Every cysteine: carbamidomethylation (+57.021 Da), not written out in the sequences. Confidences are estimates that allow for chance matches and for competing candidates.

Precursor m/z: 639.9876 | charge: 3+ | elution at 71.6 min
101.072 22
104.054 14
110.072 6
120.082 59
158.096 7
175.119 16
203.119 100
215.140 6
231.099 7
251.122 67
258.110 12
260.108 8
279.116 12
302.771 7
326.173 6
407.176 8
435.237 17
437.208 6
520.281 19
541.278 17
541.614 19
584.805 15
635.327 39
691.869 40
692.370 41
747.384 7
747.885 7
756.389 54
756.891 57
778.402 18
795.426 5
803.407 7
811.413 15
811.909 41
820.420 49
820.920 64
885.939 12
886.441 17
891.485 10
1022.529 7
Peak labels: {"175.119": "y1", "435.237": "y3", "795.426": "y6", "520.281": "y8(2+)", "584.805": "y9(2+)", "635.327": "y10(2+)", "691.869": "y11(2+)", "756.389": "y12(2+)", "820.420": "y13(2+)", "885.939": "y14(2+)", "279.116": "b2", "407.176": "b3", "778.402": "y6-17", "891.485": "y7-17", "1022.529": "y8-17", "747.384": "y12-18(2+)", "811.413": "y13-18(2+)", "811.909": "y13-17(2+)", "251.122": "a2", "215.140": "LT internal", "231.099": "TE internal", "258.110": "QE internal", "260.108": "MQ internal", "101.072": "immonium Q", "104.054": "immonium M", "120.082": "immonium F", "692.370": "y11(2+) 13C", "747.885": "y12-18(2+) 13C", "756.891": "y12(2+) 13C", "820.920": "y13(2+) 13C", "886.441": "y14(2+) 13C"}
Best match: FMQELTEMLGFRPYR
Certainty: 0.99
Competing matches: none close
Modifications: none; Chemical formula: C87H132N22O23S2; Monoisotopic mass: 1916.9277 Da; Intensity explained: 81%; Cleavages seen: 10 of 14; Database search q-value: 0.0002; Residues the ladder does not order: M8-L9, G10-R12, P13-Y14

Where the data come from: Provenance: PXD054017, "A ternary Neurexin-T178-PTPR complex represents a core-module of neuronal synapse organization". Species listed for the study: Mus musculus and Rattus norvegicus. Peptides were generated by digestion with trypsin. The technique used to fragment the peptides was HCD.